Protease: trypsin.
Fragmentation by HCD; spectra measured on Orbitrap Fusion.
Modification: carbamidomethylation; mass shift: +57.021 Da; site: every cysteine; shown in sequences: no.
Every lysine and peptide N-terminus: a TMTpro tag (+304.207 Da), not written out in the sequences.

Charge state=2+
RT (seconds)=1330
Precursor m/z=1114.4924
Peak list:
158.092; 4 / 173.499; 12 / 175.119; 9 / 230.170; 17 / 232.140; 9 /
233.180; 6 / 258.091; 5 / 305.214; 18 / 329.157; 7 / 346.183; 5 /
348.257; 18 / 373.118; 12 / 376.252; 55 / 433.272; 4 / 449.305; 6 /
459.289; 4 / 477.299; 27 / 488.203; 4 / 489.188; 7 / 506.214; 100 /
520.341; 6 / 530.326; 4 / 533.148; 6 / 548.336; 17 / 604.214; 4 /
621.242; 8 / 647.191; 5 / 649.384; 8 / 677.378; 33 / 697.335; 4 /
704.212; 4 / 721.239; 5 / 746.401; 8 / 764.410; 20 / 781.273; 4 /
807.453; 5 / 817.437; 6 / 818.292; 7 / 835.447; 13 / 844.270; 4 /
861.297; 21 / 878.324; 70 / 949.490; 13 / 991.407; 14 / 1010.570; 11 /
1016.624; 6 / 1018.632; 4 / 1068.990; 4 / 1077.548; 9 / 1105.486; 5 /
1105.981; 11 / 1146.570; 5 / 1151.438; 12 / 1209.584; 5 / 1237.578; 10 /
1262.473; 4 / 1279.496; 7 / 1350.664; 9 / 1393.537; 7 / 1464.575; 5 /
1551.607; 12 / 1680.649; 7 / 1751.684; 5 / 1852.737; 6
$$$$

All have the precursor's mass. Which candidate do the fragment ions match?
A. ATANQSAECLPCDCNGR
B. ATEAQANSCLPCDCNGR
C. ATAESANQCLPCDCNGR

Candidate C. Series b and y, matched ions: 18 for A, 18 for B and 26 for C.

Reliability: 0.99
Peak annotations: y1-NH3+ at 158.092; y1+ at 175.119; y2+ at 232.140; int. PC at 258.091; cleaved tag at 305.214; y3-NH3+ at 329.157; y3+ at 346.183; a1+ at 348.257; int. PCD at 373.118; b1+ at 376.252; a2+ at 449.305; b2-H2O+ at 459.289; b2+ at 477.299; y4-H2O+ at 488.203; y4-NH3+ at 489.188; y4+ at 506.214; a3+ at 520.341; b3-H2O+ at 530.326; int. PCDC at 533.148; b3+ at 548.336; y5-NH3+ at 604.214; y5+ at 621.242; int. PCDCN at 647.191; a4+ at 649.384; b4+ at 677.378; int. PCDCNG at 704.212; b5-H2O+ at 746.401; b5+ at 764.410; y6+ at 781.273; a6+ at 807.453; b6-H2O+ at 817.437; b6+ at 835.447; y7-NH3+ at 861.297; y7+ at 878.324; b7+ at 949.490; y8+ at 991.407; b8+ at 1077.548; p-H2O++ at 1105.486; p-NH3++ at 1105.981; y9+ at 1151.438; a9+ at 1209.584; b9+ at 1237.578; y10-NH3+ at 1262.473; y10+ at 1279.496; b10+ at 1350.664; y11+ at 1393.537; y12+ at 1464.575; y13+ at 1551.607; y14+ at 1680.649; y15+ at 1751.684; y16+ at 1852.737